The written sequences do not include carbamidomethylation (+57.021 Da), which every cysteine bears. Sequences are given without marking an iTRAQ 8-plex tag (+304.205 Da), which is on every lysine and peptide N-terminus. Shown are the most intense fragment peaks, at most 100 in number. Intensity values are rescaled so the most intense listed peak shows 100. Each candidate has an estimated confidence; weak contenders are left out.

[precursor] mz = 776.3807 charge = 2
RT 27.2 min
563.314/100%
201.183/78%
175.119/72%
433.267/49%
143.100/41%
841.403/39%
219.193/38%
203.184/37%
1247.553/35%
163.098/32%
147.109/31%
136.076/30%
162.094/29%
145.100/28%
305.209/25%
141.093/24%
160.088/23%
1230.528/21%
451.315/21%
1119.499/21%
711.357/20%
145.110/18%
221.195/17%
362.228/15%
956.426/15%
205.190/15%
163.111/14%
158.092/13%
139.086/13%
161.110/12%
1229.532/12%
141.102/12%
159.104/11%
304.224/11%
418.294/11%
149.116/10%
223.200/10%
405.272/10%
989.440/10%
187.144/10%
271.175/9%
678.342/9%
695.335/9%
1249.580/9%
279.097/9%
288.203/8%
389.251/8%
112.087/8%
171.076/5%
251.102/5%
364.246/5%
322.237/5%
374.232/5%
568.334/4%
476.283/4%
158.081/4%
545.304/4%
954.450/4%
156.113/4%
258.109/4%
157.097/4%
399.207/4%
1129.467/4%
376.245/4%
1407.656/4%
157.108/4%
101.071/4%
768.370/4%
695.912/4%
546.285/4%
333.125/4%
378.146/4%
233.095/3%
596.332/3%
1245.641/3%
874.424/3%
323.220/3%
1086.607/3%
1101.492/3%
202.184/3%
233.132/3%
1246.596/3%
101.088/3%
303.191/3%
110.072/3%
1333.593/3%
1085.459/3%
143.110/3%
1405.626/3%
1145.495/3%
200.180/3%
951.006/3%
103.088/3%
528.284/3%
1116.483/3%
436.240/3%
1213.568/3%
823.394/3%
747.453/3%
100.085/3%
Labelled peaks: 175.119: y1 +R, 288.203: y2 +I, 389.251: y3 +T, 476.283: y4 +S, 563.314: y5 +S, 678.342: y6 +D, 841.403: y7 +Y, 956.426: y8 +D, 1119.499: y9 +Y, 433.267: b1 +Q, 596.332: b2 +Y, 711.357: b3 +D, 874.424: b4 +Y, 989.440: b5 +D, 157.108: y1-H2O, 158.092: y1-NH3, 271.175: y2-NH3, 545.304: y5-H2O, 546.285: y5-NH3, 823.394: y7-H2O, 1101.492: y9-H2O, 1145.495: b7-H2O, 405.272: a1, 568.334: a2, 101.071: Imm-Q, 112.087: Imm-R-NH3, 136.076: Imm-Y
Interpretation: QYDYDSSTIR
Confidence: 99%
Modifications: only the fixed ones
Monoisotopic mass: 1550.7520 Da
Precursor error: -3.3 ppm
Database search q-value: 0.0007
From protein: Protein Niban 1 (NIBAN1, Q9BZQ8)

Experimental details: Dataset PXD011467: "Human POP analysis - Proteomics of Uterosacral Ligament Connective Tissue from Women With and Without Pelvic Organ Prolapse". Sample source (organism): Homo sapiens. The sample: material: uterosacral ligament connective tissue. Proteins were subjected to digestion with trypsin. The peptides were measured on Q Exactive.